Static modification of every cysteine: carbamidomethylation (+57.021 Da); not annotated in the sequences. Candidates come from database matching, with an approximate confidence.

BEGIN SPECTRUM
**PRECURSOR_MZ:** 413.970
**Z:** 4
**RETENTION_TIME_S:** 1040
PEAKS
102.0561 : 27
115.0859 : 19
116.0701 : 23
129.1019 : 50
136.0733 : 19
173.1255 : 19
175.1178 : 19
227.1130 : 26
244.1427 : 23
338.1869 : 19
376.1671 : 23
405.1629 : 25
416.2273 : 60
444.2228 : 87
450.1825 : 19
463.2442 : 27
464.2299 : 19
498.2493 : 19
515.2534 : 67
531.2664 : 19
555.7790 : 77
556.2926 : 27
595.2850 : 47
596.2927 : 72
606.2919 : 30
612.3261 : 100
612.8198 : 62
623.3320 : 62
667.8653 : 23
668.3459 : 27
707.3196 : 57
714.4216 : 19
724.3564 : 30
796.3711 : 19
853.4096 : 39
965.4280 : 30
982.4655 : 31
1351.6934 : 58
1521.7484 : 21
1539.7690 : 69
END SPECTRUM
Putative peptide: LSTQLKETEERYR (0.99)
Modifications: none; Calculated monoisotopic mass: 1651.8529 Da; Share of listed intensity explained: 41%; Backbone bonds with an ion: 9 of 12; Measured neutral mass: 1651.851 Da
Annotated peaks: 175.12: y1 | 338.19: y2 | 623.33: y4 | 853.41: y6 | 982.47: y7 | 555.78: y8++ | 612.33: y9++ | 1351.69: y10 | 1539.77: y12 | 606.29: y4-NH3 | 965.43: y7-NH3 | 1521.75: y12-H2O | 173.13: a2 | 102.06: immonium E | 136.07: immonium Y

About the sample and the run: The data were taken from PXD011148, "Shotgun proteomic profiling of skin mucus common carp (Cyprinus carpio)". The material is from Cyprinus carpio. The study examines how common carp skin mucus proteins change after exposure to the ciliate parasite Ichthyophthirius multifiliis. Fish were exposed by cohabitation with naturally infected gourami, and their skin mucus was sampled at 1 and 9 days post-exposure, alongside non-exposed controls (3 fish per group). The sample: material: skin mucus; treatment: Ichthyophthirius multifiliis exposure by cohabitation; time: 9 days post-exposure; group: exposed 9 days. Protease used: trypsin. The mass spectrometer used for acquisition was TripleTOF 5600.